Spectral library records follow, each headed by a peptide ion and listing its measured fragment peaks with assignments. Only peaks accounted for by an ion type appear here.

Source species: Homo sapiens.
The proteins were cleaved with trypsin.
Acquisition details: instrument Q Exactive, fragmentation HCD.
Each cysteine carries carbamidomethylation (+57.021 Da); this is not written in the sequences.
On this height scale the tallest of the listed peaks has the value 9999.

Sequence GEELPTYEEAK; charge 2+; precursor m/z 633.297
102.06 1506 = immonium E
129.10 963 = y1-H2O
130.09 765 = y1-NH3
136.08 568 = immonium Y
147.11 1103 = y1
159.08 4106 = a2
171.11 359 = internal PT-CO
187.07 9999 = b2
199.11 589 = internal PT
215.14 788 = internal EL-CO
218.15 594 = y2
243.13 467 = internal EL
293.11 327 = internal YE
298.10 591 = b3-H2O
316.11 6445 = b3
329.18 270 = y3-H2O
344.16 320 = internal PTY-H2O
347.19 475 = y3
362.17 262 = internal PTY
401.20 549 = a4
411.19 287 = b4-H2O
419.20 1390 = y7^2
422.16 388 = internal YEE
429.20 370 = b4
476.24 562 = y4
491.21 551 = internal PTYE
620.25 820 = internal PTYEE
639.30 740 = y5
691.29 595 = internal PTYEEA
740.35 682 = y6
819.39 370 = y7-H2O
837.40 9877 = y7
950.48 1078 = y8
1079.52 507 = y9
Posterior probability: 0.99

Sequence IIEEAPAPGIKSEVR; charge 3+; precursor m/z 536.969
141.10 1008 = internal AP-CO
155.08 550 = internal PG
169.10 1255 = internal AP
175.12 1111 = y1
199.18 8847 = a2
215.14 832 = internal IE-CO
226.12 392 = internal APG
227.18 2849 = b2
231.10 572 = internal EE-CO
240.13 581 = internal APA
241.08 865 = internal EE-H2O
243.13 1338 = internal IE
259.09 1660 = internal EE
274.19 1958 = y2
312.12 847 = internal EEA-H2O
330.13 1084 = internal EEA
356.22 498 = b3
372.17 524 = internal IEE
443.26 9999 = y8^2
478.78 561 = y9^2
490.26 1337 = y4
527.31 7944 = y10^2
562.83 3640 = y11^2
618.35 2146 = y5
618.84 538 = y12-NH3^2
627.34 1780 = y12^2
682.86 1660 = y13-H2O^2
691.87 5268 = y13^2
748.41 1094 = y14^2
788.47 1031 = y7
885.51 7060 = y8
956.54 946 = y9
1053.61 3962 = y10
1124.64 802 = y11
Posterior probability: 0.99

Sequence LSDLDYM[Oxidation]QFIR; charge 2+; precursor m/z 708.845
136.08 4797 = immonium Y
173.13 5683 = a2
175.12 3845 = y1
183.11 2717 = b2-H2O
201.12 7944 = b2
298.14 5356 = b3-H2O
316.15 9999 = b3
437.22 2082 = y6^2
563.32 1924 = y4
809.43 3999 = y6-CH4SO
873.43 5937 = y6
924.46 5336 = y7-CH4SO
971.44 2145 = y7-NH3
988.46 9496 = y7
1216.56 2646 = y9
Posterior probability: 0.99